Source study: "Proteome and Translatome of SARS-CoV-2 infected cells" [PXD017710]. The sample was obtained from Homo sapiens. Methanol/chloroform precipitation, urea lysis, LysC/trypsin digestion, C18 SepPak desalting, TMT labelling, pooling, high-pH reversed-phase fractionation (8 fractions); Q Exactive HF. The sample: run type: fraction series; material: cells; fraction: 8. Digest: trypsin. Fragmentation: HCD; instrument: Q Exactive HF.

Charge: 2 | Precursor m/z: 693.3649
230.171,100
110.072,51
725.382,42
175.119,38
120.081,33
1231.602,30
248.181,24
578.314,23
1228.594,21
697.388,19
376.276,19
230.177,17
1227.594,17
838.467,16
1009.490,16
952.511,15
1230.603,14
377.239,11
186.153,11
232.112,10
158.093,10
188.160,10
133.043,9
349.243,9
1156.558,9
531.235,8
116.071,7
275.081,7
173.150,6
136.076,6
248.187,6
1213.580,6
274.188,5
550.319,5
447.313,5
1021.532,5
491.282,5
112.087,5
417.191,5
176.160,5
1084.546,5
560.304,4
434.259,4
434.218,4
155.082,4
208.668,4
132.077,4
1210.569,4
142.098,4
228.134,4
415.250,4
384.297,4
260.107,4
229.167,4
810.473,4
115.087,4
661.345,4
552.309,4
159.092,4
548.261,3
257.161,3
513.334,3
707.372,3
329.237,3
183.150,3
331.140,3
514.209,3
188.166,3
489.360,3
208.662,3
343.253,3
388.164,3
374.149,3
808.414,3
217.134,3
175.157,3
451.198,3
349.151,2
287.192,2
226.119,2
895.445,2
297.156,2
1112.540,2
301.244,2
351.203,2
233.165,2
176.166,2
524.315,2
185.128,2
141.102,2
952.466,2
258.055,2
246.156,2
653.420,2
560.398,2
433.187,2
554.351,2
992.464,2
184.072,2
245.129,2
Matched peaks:
| m/z | ion |
|---|---|
| 175.119 | y1 |
| 274.188 | y2 |
| 434.218 | y3 |
| 548.261 | y4 |
| 661.345 | y5 |
| 808.414 | y6 |
| 895.445 | y7 |
| 952.466 | y8 |
| 1009.490 | y9 |
| 377.239 | b1 |
| 434.259 | b2 |
| 491.282 | b3 |
| 578.314 | b4 |
| 725.382 | b5 |
| 838.467 | b6 |
| 952.511 | b7 |
| 1112.540 | b8 |
| 158.093 | y1-17 |
| 257.161 | y2-17 |
| 417.191 | y3-17 |
| 531.235 | y4-17 |
| 992.464 | y9-17 |
| 560.304 | b4-18 |
| 707.372 | b5-18 |
| 349.243 | a1 |
| 550.319 | a4 |
| 697.388 | a5 |
| 810.473 | a6 |
| 1084.546 | a8 |
| 349.151 | internal GGSF |
| 374.149 | internal NC(cam)V |
| 388.164 | internal LNC(cam) |
| 112.087 | imm(R-17) |
| 120.081 | imm(F) |
| 133.043 | imm(C(cam)) |
| 230.171 | tag ion |
Candidates, best first: {"(tmt)-FGGSFLNC(cam)VR": 0.99}
Modifications: a TMT 6/10/11-plex tag on the N-terminus and carbamidomethylation on C8
Chemical formula: C59[13C]4H97N16[15N]O16S
Explained intensity: 51%
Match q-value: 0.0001
Protein: Queuosine 5'-phosphate N-glycosylase/hydrolase (QNG1, Q5T6V5)
Taxon: Homo sapiens
Stretches of unproven order: none